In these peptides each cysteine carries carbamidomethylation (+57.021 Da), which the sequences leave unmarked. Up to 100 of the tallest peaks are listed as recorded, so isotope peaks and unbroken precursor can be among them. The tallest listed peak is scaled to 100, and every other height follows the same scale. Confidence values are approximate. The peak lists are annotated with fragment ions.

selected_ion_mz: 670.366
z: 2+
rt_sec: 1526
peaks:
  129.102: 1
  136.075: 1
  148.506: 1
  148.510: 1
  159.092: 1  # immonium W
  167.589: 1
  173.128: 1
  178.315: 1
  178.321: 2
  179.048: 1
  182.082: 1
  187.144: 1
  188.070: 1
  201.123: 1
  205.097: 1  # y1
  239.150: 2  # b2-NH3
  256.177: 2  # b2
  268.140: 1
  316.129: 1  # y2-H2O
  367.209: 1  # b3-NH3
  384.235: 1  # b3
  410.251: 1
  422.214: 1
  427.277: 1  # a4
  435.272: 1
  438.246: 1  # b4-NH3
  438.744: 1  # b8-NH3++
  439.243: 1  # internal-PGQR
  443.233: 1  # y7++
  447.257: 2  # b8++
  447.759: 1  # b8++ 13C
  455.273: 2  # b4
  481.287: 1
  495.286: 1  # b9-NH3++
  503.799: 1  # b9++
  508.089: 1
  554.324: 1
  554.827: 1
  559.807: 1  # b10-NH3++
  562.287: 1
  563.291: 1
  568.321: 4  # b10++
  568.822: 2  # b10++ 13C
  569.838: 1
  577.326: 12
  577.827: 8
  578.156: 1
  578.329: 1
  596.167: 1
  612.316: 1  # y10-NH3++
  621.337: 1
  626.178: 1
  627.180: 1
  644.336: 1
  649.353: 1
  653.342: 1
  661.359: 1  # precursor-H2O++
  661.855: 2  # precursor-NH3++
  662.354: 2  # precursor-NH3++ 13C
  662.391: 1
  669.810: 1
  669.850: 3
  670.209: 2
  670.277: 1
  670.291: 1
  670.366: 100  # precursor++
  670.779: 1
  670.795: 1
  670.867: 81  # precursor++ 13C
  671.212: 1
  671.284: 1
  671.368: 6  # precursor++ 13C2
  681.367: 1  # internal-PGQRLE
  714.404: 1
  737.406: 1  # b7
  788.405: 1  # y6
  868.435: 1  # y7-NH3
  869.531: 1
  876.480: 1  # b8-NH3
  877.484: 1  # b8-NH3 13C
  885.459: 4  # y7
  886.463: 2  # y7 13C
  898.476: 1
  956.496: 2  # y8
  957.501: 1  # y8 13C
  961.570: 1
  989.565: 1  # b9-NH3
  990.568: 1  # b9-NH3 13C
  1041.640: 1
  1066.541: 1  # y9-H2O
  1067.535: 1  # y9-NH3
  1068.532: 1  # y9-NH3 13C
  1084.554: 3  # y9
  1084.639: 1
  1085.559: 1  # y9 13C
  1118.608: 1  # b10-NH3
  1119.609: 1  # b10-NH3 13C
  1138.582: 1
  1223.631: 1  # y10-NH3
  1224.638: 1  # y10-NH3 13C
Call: VRQAPGQRLEW
How sure: high, 99%
Elemental formula: C59H94N20O16; Matched intensity: 83%; Observed mass: 1338.717 Da

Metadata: Material from Homo sapiens was analysed. The sample was digested using chymotrypsin. Which fragmentation method? HCD.